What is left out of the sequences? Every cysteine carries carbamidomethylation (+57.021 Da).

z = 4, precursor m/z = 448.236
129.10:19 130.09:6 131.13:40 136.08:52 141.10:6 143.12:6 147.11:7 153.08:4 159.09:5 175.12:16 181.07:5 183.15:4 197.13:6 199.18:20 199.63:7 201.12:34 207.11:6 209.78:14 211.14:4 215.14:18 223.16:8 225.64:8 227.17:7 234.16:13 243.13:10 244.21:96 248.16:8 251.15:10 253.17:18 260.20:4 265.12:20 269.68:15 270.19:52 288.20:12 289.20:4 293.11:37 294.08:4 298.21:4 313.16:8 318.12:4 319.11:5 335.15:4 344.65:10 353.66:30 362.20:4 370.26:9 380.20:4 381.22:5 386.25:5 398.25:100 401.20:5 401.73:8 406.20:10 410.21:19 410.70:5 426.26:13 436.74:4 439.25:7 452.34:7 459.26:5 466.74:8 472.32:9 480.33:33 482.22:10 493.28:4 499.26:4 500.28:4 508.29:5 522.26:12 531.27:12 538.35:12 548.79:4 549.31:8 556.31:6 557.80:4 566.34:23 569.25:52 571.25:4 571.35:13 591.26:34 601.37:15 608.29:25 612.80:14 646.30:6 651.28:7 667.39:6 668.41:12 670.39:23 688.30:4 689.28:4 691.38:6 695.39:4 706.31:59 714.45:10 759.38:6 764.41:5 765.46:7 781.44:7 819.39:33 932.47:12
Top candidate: IRQPAYEILHSFCR
Chance of being right: 0.99
Competing matches: none close
PTMs: only the fixed ones; Monoisotopic mass: 1788.9094 Da; Matched intensity: 52%; Bond coverage: 12 of 13; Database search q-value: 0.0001; Taxon: Toxoplasma gondii; Observed mass: 1788.915 Da; Stretches of unproven order: I1-R2
Ions assigned:
mz,ion
136.08,immonium Y
175.12,y1+
199.18,internal-IL-CO
199.63,b3++
215.14,internal-EI-CO
223.16,internal-LH-CO
227.17,internal-IL
243.13,internal-EI
248.16,b4++
251.15,internal-LH
253.17,b2-NH3+
265.12,internal-YE-CO
270.19,b2+
293.11,internal-YE
318.12,y2-NH3+
335.15,y2+
344.65,y5-H2O++
353.66,y5++
370.26,a3+
381.22,b3-NH3+
398.25,b3+
401.20,y6-H2O++
406.20,internal-YEI
466.74,y7++
482.22,y3+
493.28,internal-EILH
522.26,y8-H2O++
531.27,y8++
538.35,a5+
549.31,b5-NH3+
566.34,b5+
569.25,y4+
612.80,y9++
688.30,y5-H2O+
689.28,y5-NH3+
706.31,y5+
819.39,y6+
932.47,y7+

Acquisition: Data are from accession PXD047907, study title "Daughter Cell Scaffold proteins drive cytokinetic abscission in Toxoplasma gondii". The sample comes from Toxoplasma gondii GT1. Experimental condition: material: tachyzoites. The peptides result from digestion with trypsin. Which instrument? Q Exactive.